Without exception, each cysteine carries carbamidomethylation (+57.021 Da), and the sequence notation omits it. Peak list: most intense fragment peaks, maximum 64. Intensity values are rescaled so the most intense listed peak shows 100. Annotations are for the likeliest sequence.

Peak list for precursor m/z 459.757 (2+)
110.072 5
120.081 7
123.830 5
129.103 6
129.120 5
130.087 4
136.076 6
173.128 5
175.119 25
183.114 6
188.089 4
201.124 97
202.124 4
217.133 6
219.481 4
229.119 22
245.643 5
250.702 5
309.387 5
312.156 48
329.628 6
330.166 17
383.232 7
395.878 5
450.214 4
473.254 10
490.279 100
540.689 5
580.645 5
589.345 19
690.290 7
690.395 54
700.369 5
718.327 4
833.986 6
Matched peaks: y1 +R = 175.119 | y4 +PFA = 490.279 | y4(2+) = 245.643 | y5 +V = 589.345 | y6 +T = 690.395 | b2 +DL = 229.119 | b3 +T = 330.166 | y4-NH3 = 473.254 | b3-H2O = 312.156 | a2 = 201.124 | imm. F = 120.081
Best candidate: DLTVPFAR
Certainty: very high, 98%
Modified residues: none
Formula: C42H67N11O12
Explained intensity: 76%
Residues whose order the peaks leave open: D1-L2, P5-A7

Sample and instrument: Sample species: Homo sapiens. Proteolytic enzyme: trypsin. The spectra come from Q Exactive, and fragmentation was by HCD.